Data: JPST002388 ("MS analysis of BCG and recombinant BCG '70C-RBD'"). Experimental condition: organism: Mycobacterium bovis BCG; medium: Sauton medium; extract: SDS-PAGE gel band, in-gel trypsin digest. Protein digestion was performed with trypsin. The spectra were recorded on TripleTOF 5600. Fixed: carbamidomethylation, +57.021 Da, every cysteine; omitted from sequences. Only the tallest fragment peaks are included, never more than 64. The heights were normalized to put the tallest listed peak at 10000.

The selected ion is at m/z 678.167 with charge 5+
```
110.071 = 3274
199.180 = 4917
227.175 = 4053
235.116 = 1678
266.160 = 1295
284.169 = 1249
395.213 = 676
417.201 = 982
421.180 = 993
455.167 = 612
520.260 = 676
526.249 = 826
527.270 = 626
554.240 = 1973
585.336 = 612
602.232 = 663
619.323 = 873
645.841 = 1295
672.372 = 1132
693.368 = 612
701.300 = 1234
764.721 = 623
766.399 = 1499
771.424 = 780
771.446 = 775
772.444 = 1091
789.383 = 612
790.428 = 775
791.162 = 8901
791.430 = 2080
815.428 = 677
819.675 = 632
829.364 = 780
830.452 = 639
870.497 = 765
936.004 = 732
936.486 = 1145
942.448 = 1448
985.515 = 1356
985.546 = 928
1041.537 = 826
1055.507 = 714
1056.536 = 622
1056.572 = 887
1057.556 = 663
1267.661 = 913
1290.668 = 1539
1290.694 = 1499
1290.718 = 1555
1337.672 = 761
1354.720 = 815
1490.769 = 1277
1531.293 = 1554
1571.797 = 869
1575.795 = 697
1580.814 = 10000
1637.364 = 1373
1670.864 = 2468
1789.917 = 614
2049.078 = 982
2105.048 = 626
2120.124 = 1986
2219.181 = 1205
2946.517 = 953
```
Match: LLVDMAHFAGLVAAGLHPSPVPHADVVSTTVHK (99%)
Mods: none; Elemental formula: C154H244N42O42S; Calculated mass: 3385.7969 Da; Matched intensity: 57%; Bonds covered: 18 of 32; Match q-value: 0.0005; Precursor neutral mass: 3385.799 Da; Order taken from the database: M5-G10, A14-L16, P18-V21, P22-H23, T29-V31, H32-K33
Fragment assignments: imm H at 110.071, a2 at 199.180, b2 at 227.175, internal HP at 235.116, y2-H2O at 266.160, y2 at 284.169, internal PHAD at 421.180, internal DMAH at 455.167, y10-NH3++ at 520.260, y5 at 585.336, internal PHADVV at 619.323, y12++ at 645.841, y6 at 672.372, y7 at 771.446, b16++ at 790.428, y8 at 870.497, y9 at 985.546, b10 at 1055.507, y10 at 1056.572, b12 at 1267.661, y12 at 1290.668, y30++ at 1531.293, y31-H2O++ at 1571.797, y31++ at 1580.814, y32++ at 1637.364, y16 at 1670.864, y17-H2O at 1789.917, y20 at 2049.078, y21 at 2120.124, y22 at 2219.181, y29 at 2946.517